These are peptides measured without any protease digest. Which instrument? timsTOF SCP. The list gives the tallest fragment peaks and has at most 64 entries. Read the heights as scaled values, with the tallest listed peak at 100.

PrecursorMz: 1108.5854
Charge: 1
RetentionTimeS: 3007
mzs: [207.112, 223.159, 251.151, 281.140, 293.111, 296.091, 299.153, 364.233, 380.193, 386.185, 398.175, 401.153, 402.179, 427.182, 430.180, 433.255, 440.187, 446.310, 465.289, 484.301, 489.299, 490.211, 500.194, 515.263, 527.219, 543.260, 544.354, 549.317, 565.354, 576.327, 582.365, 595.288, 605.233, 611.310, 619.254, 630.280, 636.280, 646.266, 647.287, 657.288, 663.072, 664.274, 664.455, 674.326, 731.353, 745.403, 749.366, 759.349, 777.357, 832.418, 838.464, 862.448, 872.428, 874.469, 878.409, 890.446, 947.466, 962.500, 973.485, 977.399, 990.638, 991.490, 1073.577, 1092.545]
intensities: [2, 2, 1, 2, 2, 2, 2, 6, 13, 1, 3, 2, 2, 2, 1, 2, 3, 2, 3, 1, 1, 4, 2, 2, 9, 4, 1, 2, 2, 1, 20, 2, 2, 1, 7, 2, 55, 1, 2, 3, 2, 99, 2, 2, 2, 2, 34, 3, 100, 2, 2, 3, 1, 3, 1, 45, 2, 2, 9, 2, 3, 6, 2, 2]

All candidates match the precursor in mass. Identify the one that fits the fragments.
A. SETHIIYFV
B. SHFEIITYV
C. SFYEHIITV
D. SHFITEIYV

(C)
Match counts for b and y ions: 1 for A, 2 for B, 8 for C and 2 for D.

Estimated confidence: almost certain, 99%
Peak labels:
777.36 b_6
664.27 b_5
636.28 a_5
890.45 b_7
749.37 a_6
582.37 y_5
380.19 internal EHI
527.22 b_4
973.49 b_8-H2O
991.49 b_8
364.23 internal HII
543.26 internal YEHI
862.45 a_7
398.18 b_3
874.47 y_7
759.35 b_6-H2O
465.29 internal HIIT
440.19 internal FYE
223.16 internal HI-CO
207.11 a_2
293.11 internal YE
646.27 b_5-H2O
872.43 b_7-H2O
430.18 internal YEH
251.15 internal HI